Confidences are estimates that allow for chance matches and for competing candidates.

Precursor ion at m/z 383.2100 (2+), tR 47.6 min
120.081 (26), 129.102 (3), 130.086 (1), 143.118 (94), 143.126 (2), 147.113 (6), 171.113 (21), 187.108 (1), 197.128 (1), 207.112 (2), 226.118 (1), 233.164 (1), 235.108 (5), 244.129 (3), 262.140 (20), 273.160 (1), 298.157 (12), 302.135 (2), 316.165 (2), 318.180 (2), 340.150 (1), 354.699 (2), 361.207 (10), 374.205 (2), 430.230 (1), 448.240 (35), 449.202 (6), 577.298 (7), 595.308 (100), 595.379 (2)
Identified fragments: 147.113 (y1), 262.140 (y2), 361.207 (y3), 448.240 (y4), 595.308 (y5), 298.157 (y5^2+), 354.699 (y6^2+), 171.113 (b2), 318.180 (b3), 129.102 (y1-H2O), 130.086 (y1-NH3), 244.129 (y2-H2O), 430.230 (y4-H2O), 577.298 (y5-H2O), 143.118 (a2), 374.205 (precursor-H2O^2+), 187.108 (internal SV), 207.112 (internal FS-CO), 235.108 (internal FS), 302.135 (internal SVD), 449.202 (internal FSVD), 120.081 (imm(F))
Top hit: GLFSVDK
Certainty: confident
Mods: none
Chemical formula: C35H56N8O11
Monoisotopic mass: 764.4069 Da
Mass error: -1.8 ppm
Share of listed intensity explained: 97%
Cleavages seen: 6 of 6
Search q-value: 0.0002
Source protein: Pre-mRNA-splicing factor cwf24 (cwf24, Q9P6R8)
Residues: 297-303
Precursor neutral mass: 764.405 Da

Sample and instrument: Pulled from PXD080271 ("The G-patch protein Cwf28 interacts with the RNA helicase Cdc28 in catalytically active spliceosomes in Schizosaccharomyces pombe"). The sample was obtained from Schizosaccharomyces pombe. The sample: strain: h- cwf28-TAP::KanMX4; genotype: Cwf28 C-terminally TAP-tagged; material: tandem affinity purification eluate from cells; treatment: bait: Cwf28-TAP; medium: YE + 5S, 32 °C; extract: tandem affinity purification, tryptic digest. Protein digestion was performed with trypsin. Run on LTQ Orbitrap Elite, fragmented with HCD.